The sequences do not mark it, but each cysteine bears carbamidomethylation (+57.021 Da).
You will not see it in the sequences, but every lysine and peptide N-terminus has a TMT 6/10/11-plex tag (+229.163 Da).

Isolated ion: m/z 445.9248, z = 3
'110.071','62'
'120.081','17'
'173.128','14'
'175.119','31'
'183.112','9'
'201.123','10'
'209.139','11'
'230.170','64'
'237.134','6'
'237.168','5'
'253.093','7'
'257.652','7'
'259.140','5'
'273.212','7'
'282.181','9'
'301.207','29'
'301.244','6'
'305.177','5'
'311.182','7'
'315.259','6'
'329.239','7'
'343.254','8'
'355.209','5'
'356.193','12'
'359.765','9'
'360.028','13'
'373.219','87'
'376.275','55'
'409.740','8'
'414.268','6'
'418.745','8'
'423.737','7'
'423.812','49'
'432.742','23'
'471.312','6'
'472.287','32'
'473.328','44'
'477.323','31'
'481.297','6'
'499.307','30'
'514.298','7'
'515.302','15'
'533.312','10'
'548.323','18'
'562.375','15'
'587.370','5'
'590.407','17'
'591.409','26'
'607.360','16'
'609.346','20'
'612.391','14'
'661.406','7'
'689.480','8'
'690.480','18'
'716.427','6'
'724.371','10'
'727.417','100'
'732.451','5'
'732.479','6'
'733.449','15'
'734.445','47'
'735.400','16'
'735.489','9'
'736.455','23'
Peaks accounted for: [(110.071, "Imm-H"), (175.119, "y1"), (209.139, "internal-HV-CO"), (230.170, "whole tag"), (237.134, "internal-HV"), (253.093, "internal-N[+0.9840]H"), (259.140, "y2-NH3"), (273.212, "a1"), (301.207, "b1"), (305.177, "y5²⁺"), (355.209, "y3-H2O"), (356.193, "y3-NH3"), (373.219, "y3"), (423.737, "b6-H2O²⁺"), (432.742, "b6²⁺"), (471.312, "a3"), (472.287, "y4"), (481.297, "b3-H2O"), (499.307, "b3"), (609.346, "y5"), (612.391, "b4"), (724.371, "y6"), (727.417, "b5")]
Proposed sequence: APTLN[+0.9840]HVPTR
Certainty: 99%
Chemical formula: C56[13C]4H99N16[15N]O17
Theoretical neutral mass: 1334.7509 Da
Precursor error: +1.2 ppm
Matched intensity: 48%
Bond coverage: 7 of 9
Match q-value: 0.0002
Species: Felis catus
Measured neutral mass: 1334.753 Da

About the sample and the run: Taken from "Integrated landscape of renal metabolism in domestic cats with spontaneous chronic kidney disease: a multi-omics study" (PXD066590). This sample is of Felis catus origin. Sample details: material: kidney medulla. The sample was digested using trypsin. The experiment used Orbitrap Fusion Lumos as its mass spectrometer.